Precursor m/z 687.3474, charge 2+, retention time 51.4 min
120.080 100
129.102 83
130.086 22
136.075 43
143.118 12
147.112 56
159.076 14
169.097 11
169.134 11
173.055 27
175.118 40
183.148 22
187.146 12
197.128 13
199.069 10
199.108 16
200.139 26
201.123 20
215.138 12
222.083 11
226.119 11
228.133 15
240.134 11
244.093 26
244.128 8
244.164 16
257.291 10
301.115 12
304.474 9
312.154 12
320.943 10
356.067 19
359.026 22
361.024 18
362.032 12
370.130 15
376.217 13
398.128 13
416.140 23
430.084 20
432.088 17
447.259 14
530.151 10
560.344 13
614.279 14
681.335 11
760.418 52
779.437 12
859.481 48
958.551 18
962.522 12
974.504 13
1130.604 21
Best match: N[+0.9840]GAGDVVAELASAAK [confident]
Modified residues: deamidation on N1; Monoisotopic mass: 1372.6834 Da; Share of listed intensity explained: 45%; Measured neutral mass: 1372.680 Da; Residues the ladder does not order: N1-G2, A8-E9, S12-A14
Identified fragments: 129.102: y1-H2O; 147.112: y1; 760.418: y8; 859.481: y9; 173.055: b2; 244.093: b3; 200.139: y2-H2O; 416.140: b5; 130.086: y1-NH3; 1130.604: y12; 201.123: y2-NH3; 958.551: y10; 614.279: b7; 447.259: y5; 560.344: y6; 398.128: b5-H2O; 376.217: y4; 301.115: b4

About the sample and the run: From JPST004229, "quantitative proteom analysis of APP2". Origin (species): Arabidopsis thaliana. Proteolysis: trypsin. MS/MS on Orbitrap Exploris 480, fragmentation by HCD.